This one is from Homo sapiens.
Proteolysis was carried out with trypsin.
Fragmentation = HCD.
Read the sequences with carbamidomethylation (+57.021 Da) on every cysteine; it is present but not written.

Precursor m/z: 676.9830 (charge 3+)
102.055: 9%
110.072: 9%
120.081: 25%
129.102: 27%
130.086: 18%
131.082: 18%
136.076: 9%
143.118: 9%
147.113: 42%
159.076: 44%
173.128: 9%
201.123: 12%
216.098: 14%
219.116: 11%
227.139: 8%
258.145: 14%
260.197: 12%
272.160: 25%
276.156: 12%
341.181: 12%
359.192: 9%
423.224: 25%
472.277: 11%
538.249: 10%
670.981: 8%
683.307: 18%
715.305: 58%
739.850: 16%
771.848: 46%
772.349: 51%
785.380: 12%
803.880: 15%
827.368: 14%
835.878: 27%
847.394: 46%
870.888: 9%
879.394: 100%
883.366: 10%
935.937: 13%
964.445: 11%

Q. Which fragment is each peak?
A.
  102.06 immonium E
  120.08 immonium F
  129.10 y1-H2O+
  130.09 y1-NH3+
  131.08 a2+
  147.11 y1+
  159.08 b2+
  173.13 int LS-CO
  201.12 int LS
  216.10 int SQ
  258.15 y2-H2O+
  272.16 b3+
  276.16 y2+
  341.18 b4-H2O+
  359.19 b4+
  423.22 y3+
  538.25 y4+
  670.98 p-H2O+++
  683.31 y11-CH4SO++
  715.31 y11++
  739.85 y12-CH4SO++
  771.85 y12++
  772.35 y12++ isotope
  803.88 y13-CH4SO++
  827.37 y13-NH3++
  835.88 y13++
  847.39 y14-CH4SO++
  870.89 y14-NH3++
  879.39 y14++
  883.37 y7+
  935.94 y15++
  964.45 y16++

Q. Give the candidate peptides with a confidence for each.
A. TGLSQLGRWM[Oxidation]SEEDFEK
Confidence: 99%

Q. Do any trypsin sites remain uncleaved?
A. 1, located after R8.